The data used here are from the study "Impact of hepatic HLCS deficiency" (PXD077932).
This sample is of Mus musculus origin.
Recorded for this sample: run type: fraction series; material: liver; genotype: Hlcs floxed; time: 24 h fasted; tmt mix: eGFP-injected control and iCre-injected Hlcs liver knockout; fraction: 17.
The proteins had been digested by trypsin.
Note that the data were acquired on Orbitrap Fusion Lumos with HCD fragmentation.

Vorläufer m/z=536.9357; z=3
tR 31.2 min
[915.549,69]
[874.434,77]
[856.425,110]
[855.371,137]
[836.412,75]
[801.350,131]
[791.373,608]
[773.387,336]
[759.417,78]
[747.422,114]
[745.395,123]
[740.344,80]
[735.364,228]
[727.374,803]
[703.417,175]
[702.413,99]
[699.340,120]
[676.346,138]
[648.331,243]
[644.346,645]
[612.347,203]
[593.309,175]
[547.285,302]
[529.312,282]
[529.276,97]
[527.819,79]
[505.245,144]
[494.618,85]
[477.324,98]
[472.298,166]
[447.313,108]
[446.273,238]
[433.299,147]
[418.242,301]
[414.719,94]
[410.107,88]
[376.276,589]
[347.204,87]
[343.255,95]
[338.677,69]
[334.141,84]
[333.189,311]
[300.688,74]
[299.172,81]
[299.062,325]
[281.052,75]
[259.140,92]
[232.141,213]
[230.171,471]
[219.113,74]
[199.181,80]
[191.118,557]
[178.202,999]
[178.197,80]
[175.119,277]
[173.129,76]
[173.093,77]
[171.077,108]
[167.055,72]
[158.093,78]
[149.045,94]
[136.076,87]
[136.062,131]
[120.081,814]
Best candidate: (+229.16)-IEGDETSTEAATR [99%]
Theoretical neutral mass: 1607.7841 Da | Error: +0.7 ppm | Share of listed intensity explained: 29% | Bond coverage: 10 of 12 | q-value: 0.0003
Labelled peaks:
[915.549,69] (n/a)
[874.434,77] (b6)
[856.425,110] (b6-H2O)
[855.371,137] (n/a)
[836.412,75] (y8)
[801.350,131] (n/a)
[791.373,608] (n/a)
[773.387,336] (b5)
[759.417,78] (n/a)
[747.422,114] (n/a)
[745.395,123] (a5)
[740.344,80] (n/a)
[735.364,228] (y7)
[727.374,803] (n/a)
[703.417,175] (n/a)
[702.413,99] (n/a)
[699.340,120] (n/a)
[676.346,138] (n/a)
[648.331,243] (y6)
[644.346,645] (b4)
[612.347,203] (n/a)
[593.309,175] (n/a)
[547.285,302] (y5)
[529.312,282] (n/a)
[529.276,97] (y5-H2O)
[527.819,79] (n/a)
[505.245,144] (n/a)
[494.618,85] (n/a)
[477.324,98] (n/a)
[472.298,166] (b2)
[447.313,108] (n/a)
[446.273,238] (n/a)
[433.299,147] (n/a)
[418.242,301] (y4)
[414.719,94] (n/a)
[410.107,88] (n/a)
[376.276,589] (n/a)
[347.204,87] (y3)
[343.255,95] (b1)
[338.677,69] (n/a)
[334.141,84] (n/a)
[333.189,311] (n/a)
[300.688,74] (n/a)
[299.172,81] (n/a)
[299.062,325] (n/a)
[281.052,75] (n/a)
[259.140,92] (y2-NH3)
[232.141,213] (n/a)
[230.171,471] (whole tag)
[219.113,74] (n/a)
[199.181,80] (n/a)
[191.118,557] (n/a)
[178.202,999] (n/a)
[178.197,80] (n/a)
[175.119,277] (y1)
[173.129,76] (n/a)
[173.093,77] (n/a)
[171.077,108] (n/a)
[167.055,72] (n/a)
[158.093,78] (y1-NH3)
[149.045,94] (n/a)
[136.076,87] (n/a)
[136.062,131] (n/a)
[120.081,814] (n/a)